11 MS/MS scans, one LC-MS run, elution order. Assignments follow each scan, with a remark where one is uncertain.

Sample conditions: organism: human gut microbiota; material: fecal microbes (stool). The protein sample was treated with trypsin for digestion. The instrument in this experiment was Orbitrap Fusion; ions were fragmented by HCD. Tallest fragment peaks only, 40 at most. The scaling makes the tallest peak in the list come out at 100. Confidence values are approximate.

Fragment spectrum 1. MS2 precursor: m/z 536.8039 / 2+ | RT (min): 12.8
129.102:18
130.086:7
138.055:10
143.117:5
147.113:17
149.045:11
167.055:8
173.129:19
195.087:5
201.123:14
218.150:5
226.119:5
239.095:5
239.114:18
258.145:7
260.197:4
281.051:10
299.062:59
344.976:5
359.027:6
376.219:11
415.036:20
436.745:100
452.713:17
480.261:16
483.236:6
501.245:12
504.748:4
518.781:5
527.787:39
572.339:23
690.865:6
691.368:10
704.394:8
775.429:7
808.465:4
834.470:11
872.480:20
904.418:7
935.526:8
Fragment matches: {"147.11": "y1 +K", "260.20": "y2 +L", "129.10": "y1-H2O", "130.09": "y1-NH3"}
Possible sequences:
  TIMTIHNLK via the M+2 peak, 25%
  LSNISPDKAK, 25%
  something else, 50%

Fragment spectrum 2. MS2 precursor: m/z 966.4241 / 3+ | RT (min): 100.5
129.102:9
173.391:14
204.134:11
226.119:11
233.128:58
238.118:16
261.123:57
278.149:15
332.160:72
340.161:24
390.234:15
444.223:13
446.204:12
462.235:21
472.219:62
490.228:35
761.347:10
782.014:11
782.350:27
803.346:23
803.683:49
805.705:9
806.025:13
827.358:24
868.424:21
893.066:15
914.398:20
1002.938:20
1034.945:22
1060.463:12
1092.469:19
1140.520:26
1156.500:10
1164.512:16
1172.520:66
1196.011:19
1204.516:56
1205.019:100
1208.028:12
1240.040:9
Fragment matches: {"204.13": "y2 +GK", "390.23": "y4 +SV", "868.42": "y8", "1034.95": "y19 2+", "1204.52": "y23 2+", "1240.04": "y24 2+ +A", "490.23": "b5", "129.10": "y1-H2O", "827.36": "y15-H2O 2+", "1002.94": "y19-CH4SO 2+", "1172.52": "y23-CH4SO 2+", "1196.01": "y23-NH3 2+", "1208.03": "y24-CH4SO 2+", "238.12": "b3-H2O", "472.22": "b5-H2O", "462.24": "a5", "226.12": "int. APG", "332.16": "int. PYA", "340.16": "int. PGAN", "1205.02": "y23 2+ isotope"}
Possible sequences:
  GTPYAPGANPENGMDSHGM[Dioxidation]LPSM[Oxidation]FSVGK, 35%
  something else, 65%

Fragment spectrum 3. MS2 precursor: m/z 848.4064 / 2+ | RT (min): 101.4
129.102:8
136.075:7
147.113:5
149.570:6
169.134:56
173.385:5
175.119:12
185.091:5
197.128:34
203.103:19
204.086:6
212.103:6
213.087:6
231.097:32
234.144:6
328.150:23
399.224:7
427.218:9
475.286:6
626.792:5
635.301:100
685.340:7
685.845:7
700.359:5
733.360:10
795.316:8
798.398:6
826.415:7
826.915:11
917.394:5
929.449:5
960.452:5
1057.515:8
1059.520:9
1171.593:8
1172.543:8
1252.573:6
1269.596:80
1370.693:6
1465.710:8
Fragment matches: {"147.11": "y1 +K", "234.14": "y2 +S", "475.29": "y4 +QL", "929.45": "y8", "1057.52": "y9 +Q", "1172.54": "y10 +D", "1269.60": "y11 +P", "635.30": "y11 2+", "1465.71": "y13 +PV", "733.36": "y13 2+", "231.10": "b2 +TE", "328.15": "b3 +P", "427.22": "b4 +V", "129.10": "y1-H2O", "1252.57": "y11-NH3", "626.79": "y11-NH3 2+", "213.09": "b2-H2O", "203.10": "a2", "399.22": "a4", "169.13": "int. PV-CO", "197.13": "int. PV"}
Possible sequences:
  TEPVPDQD[Dehydrated]ELDQLSK, 35%
  TEPVPDQDELD[Dehydrated]QLSK, 35%
  TEPVPDQDE[Dehydrated]LDQLSK, 15%

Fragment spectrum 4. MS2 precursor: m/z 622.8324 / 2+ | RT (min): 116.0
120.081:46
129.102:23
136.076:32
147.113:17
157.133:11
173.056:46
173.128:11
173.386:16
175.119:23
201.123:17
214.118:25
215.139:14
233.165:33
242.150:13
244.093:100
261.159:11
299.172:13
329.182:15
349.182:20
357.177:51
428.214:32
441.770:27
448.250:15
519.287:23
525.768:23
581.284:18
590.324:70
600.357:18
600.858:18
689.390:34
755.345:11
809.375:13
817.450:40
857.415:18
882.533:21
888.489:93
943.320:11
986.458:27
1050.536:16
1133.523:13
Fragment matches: {"175.12": "y1 +R", "349.18": "y3 +SS", "448.25": "y4 +V", "519.29": "y5 +A", "590.32": "y6 +A", "689.39": "y7 +V", "817.45": "y8 +Q", "888.49": "y9 +A", "173.06": "b1 +[Carbamyl]-E", "244.09": "b2 +A", "357.18": "b3 +I", "428.21": "b4 +A", "329.18": "a3", "242.15": "int. VAA", "299.17": "int. AQV"}
Possible sequences:
  [Carbamyl]-EAIAQVAAVSSR, 90%

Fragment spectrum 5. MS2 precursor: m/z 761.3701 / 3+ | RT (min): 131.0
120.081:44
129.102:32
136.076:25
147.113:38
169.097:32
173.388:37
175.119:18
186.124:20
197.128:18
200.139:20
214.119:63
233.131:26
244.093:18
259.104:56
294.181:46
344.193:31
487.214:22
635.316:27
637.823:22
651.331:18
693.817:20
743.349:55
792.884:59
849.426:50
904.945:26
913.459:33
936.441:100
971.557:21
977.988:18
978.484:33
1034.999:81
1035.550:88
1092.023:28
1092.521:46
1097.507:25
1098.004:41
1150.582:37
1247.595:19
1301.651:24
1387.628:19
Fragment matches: nothing assigned
Possible sequences: unassigned

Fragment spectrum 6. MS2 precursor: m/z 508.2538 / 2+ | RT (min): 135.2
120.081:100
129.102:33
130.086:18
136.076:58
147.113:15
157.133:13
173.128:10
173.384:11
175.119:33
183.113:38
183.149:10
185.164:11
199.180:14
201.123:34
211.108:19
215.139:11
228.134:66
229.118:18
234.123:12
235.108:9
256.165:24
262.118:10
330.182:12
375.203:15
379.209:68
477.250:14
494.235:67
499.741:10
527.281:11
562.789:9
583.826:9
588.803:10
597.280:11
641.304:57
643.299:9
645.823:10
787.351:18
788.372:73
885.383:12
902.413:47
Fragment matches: {"175.12": "y1 +R", "379.21": "y3 +GF", "494.24": "y4 +D", "641.30": "y5 +F", "788.37": "y6 +F", "902.41": "y7 +N", "228.13": "b2 +IN", "375.20": "b3 +F", "885.38": "y7-NH3", "211.11": "b2-NH3", "499.74": "p-NH3 2+", "234.12": "int. NF-CO", "262.12": "int. NF", "120.08": "F immonium"}
Possible sequences:
  INFFDGFR, 90%
  LNFFDGFR, 5%

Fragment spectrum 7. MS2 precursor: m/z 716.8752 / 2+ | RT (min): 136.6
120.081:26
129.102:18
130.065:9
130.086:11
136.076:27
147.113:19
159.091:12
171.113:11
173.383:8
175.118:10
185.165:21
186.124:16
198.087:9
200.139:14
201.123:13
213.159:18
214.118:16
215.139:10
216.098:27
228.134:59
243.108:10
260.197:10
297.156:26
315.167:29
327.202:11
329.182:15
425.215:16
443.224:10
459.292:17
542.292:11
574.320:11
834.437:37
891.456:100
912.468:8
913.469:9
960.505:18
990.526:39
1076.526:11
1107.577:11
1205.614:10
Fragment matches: {"147.11": "y1 +K", "260.20": "y2 +L", "459.29": "y4 +AQ", "574.32": "y5 +D", "834.44": "y7 +PY", "891.46": "y8 +G", "990.53": "y9 +V", "1205.61": "y11 +SQ", "228.13": "b2 +[Carbamyl]-AL", "315.17": "b3 +S", "443.22": "b4 +Q", "542.29": "b5 +V", "129.10": "y1-H2O", "130.09": "y1-NH3", "297.16": "b3-H2O", "425.22": "b4-H2O", "200.14": "a2", "198.09": "int. SQ-H2O", "201.12": "int. LS", "216.10": "int. SQ", "329.18": "int. LSQ", "136.08": "Y immonium"}
Possible sequences:
  [Carbamyl]-ALSQVGPYDAQLK, 85%
  something else, 15%

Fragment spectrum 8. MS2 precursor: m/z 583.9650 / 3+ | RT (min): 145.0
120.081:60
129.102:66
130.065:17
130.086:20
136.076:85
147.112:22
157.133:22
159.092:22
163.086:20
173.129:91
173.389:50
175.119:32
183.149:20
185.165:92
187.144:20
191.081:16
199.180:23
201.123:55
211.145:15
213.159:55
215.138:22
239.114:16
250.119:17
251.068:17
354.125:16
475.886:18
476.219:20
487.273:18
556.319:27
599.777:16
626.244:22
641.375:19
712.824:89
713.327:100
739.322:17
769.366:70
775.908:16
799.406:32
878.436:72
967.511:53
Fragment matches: {"175.12": "y1 +R", "556.32": "y5", "799.41": "y7 +QD", "599.78": "y10 2+ +VYD[Cation:Na]", "712.82": "y12 2+ +PE", "769.37": "y13 2+ +L", "213.16": "b2 +LV", "185.17": "a2", "626.24": "int. PEVYD[Cation:Na]", "136.08": "Y immonium", "713.33": "y12 2+ isotope"}
Possible sequences:
  LVLPEVYDQDGNPLR, carrying a sodium ion in place of a proton (+21.982 Da) at an undetermined site, 40%
  something else, 60%

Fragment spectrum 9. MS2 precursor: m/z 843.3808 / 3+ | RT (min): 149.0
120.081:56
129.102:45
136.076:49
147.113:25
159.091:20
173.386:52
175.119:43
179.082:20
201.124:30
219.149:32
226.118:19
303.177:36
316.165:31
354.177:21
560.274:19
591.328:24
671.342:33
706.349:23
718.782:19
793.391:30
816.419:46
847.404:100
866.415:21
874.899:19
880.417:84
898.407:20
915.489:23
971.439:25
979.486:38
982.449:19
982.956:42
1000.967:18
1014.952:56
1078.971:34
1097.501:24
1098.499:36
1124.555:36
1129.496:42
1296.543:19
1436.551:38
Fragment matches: {"175.12": "y1 +R", "591.33": "y5", "706.35": "y6 +D", "793.39": "y7 +S", "880.42": "y8 +S", "979.49": "y9 +V", "1078.97": "y19 2+", "1129.50": "y20 2+ +T", "1436.55": "b13", "816.42": "y8-CH4SO", "915.49": "y9-CH4SO", "1097.50": "y20-CH4SO 2+", "354.18": "b4-H2O", "120.08": "F immonium", "136.08": "Y immonium"}
Possible sequences:
  AAQTESFGYNTDEIVSSDIVGM[Oxidation]R with a sodium ion in place of a proton (+21.982 Da); the site is not settled, 40%
  something else, 60%

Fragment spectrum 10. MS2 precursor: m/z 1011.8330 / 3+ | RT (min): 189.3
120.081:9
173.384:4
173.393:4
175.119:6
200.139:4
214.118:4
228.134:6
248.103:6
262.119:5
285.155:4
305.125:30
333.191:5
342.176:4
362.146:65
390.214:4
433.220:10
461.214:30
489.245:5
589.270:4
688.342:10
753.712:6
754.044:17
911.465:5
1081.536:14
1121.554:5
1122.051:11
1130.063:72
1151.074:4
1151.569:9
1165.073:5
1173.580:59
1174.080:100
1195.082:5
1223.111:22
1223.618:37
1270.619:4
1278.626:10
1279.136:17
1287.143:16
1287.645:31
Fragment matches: {"175.12": "y1 +R", "1287.65": "y9", "911.47": "y14 2+", "1081.54": "y17 2+ +PNE", "1130.06": "y18 2+ +P", "1223.11": "y20 2+ +VS", "1287.14": "y21 2+ +Q", "248.10": "b2 +[Carbamyl]-GF", "305.13": "b3 +G", "362.15": "b4 +G", "461.21": "b5 +V", "589.27": "b6 +Q", "688.34": "b7 +V", "1270.62": "y9-NH3", "1121.55": "y18-NH3 2+", "1165.07": "y19-NH3 2+", "1278.63": "y21-NH3 2+", "1122.05": "b21-H2O 2+", "433.22": "a5", "200.14": "int. VQ-CO", "214.12": "int. NV", "228.13": "int. VQ", "262.12": "int. FGG", "285.16": "int. GVQ", "342.18": "int. GGVQ", "120.08": "F immonium", "1223.62": "y20 2+ isotope", "1279.14": "y21-NH3 2+ isotope"}
Possible sequences:
  [Carbamyl]-GFGGVQVSPPNENVAIHNPFRPWWER, 40%
  something else, 60%

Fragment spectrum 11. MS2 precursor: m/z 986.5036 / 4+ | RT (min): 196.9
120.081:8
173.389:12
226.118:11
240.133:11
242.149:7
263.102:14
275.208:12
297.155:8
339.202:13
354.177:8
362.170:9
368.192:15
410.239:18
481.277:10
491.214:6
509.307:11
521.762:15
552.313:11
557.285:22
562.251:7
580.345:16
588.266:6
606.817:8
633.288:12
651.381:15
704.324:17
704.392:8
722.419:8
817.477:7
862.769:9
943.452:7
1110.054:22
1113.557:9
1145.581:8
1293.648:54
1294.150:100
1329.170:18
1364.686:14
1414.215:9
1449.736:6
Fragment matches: {"275.21": "y2 +KK", "704.39": "y7", "817.48": "y8 +L", "1110.05": "y20 2+", "1145.58": "y21 2+ +A", "263.10": "b2 +FD", "362.17": "b3 +V", "491.21": "b4 +E", "562.25": "b5 +A", "633.29": "b6 +A", "704.32": "b7 +A", "240.13": "int. AAP", "242.15": "int. VAA", "339.20": "int. AAPV", "509.31": "int. PVAAVA", "120.08": "F immonium"}
Possible sequences:
  FDVEAAAPVAAVAAVAGAAAPAEEEKDEFDVILSAVGDKK via the M+1 peak, 90%